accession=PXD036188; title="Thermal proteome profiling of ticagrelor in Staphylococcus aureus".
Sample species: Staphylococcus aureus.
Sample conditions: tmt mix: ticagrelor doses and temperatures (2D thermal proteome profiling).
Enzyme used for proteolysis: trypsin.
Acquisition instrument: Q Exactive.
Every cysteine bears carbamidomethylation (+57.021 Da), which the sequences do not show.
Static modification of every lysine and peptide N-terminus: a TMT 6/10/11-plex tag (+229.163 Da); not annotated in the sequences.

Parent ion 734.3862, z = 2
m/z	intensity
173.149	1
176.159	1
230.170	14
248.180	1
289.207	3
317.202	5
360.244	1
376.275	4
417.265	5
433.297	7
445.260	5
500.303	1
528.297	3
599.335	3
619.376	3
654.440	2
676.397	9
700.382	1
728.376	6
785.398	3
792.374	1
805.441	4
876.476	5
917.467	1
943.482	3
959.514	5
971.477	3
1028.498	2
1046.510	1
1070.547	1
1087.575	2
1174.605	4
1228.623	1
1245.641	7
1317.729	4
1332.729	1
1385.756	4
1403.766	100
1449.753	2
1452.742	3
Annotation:
y1 +K	376.28
y2 +G	433.30
y3 +W	619.38
y4 +G	676.40
y5 +E	805.44
y6 +A	876.48
b1 +S	317.20
b2 +Q	445.26
b5 +M[Oxidation]AE	792.37
y7-CH4SO	959.51
y8-CH4SO	1087.58
b3-CH4SO	528.30
b4-CH4SO	599.34
b5-CH4SO	728.38
b6-CH4SO	785.40
b7-CH4SO	971.48
b8-CH4SO	1028.50
a1	289.21
a2	417.27
tag ion	230.17
Top candidate: SQM[Oxidation]AEGWGK [99%]
Mods: oxidation on M3 | Molecular formula: C58[13C]8H104N14[15N]2O19S | Calculated monoisotopic mass: 1466.7593 Da | Intensity explained: 39% | Bond coverage: 8 of 8 | Order not shown by the fragments: none